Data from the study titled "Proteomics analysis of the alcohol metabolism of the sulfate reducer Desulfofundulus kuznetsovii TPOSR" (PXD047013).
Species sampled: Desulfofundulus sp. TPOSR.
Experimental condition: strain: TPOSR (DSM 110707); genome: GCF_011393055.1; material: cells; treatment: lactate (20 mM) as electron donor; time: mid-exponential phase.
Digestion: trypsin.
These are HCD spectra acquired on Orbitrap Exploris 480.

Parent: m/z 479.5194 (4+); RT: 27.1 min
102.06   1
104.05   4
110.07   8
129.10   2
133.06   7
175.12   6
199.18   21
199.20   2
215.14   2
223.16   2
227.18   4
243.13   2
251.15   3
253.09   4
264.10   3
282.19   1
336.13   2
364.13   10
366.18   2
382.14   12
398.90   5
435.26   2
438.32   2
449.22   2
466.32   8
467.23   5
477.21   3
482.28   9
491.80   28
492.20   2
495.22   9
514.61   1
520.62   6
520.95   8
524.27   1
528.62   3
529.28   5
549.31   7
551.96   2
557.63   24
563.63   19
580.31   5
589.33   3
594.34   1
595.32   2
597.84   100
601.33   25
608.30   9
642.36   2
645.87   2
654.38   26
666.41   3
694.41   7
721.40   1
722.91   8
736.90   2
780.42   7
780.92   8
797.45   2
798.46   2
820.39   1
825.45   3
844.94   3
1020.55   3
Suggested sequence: IIEDHLPDLARLPAGER
P(correct): 99%
Other contenders: none in contention
PTMs: none; Molecular formula: C84H139N25O26; Mass error: +8.4 ppm; Explained intensity: 79%; Backbone bonds with an ion: 13 of 16; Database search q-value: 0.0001; Protein: Precorrin-8X methylmutase /cobalt-precorrin 8 methylmutase (SAMN02745219_00947, A0A1M6DKG9); Location: 17-33; Order not shown by the fragments: P13-E16
Marked peaks: 102.06: imm E | 110.07: imm H | 175.12: y1+ | 199.18: a2+ | 215.14: int. IE-CO | 223.16: int. HL-CO | 227.18: b2+ | 243.13: int. IE | 251.15: int. HL | 253.09: int. DH | 364.13: int. EDH-H2O | 366.18: int. DHL | 382.14: int. EDH | 398.90: y11+++ | 435.26: y8++ | 482.28: y13+++ | 491.80: y9++ | 495.22: int. IEDH | 520.62: y14+++ | 520.95: y14+++ M+1 | 529.28: y5+ | 549.31: y10++ | 563.63: y15+++ | 580.31: a5+ | 589.33: y11-NH3++ | 597.84: y11++ | 601.33: y16+++ | 608.30: b5+ | 642.36: y6+ | 645.87: y12-NH3++ | 654.38: y12++ | 721.40: b6+ | 722.91: y13++ | 780.42: y14++ | 780.92: y14++ M+1 | 797.45: b15-H2O++ | 798.46: y7+ | 844.94: y15++